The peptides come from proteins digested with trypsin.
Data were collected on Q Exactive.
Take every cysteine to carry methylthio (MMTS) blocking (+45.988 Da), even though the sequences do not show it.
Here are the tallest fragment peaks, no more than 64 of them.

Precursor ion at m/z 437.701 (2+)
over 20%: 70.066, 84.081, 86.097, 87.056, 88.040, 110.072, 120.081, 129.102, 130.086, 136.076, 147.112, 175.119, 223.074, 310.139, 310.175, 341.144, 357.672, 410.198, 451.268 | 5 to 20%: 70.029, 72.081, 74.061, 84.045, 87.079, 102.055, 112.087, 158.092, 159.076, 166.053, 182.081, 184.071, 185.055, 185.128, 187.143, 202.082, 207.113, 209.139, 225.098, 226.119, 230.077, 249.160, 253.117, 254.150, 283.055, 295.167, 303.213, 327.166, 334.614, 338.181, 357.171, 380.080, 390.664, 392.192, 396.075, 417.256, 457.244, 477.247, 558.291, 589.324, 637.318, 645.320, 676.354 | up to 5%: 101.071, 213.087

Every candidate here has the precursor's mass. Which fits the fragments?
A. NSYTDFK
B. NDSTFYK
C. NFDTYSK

Candidate B. Ion matches (b and y): 2 for A, 6 for B and 1 for C.

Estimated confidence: 99%
Ion assignments:
T immonium 74.061
K-NH3 immonium 84.081
a1 87.056
D immonium 88.040
F immonium 120.081
y1-H2O 129.102
y1-NH3 130.086
Y immonium 136.076
y1 147.112
a2 202.082
b2 230.077
y2 310.175
y3 457.244
y4 558.291
y5 645.320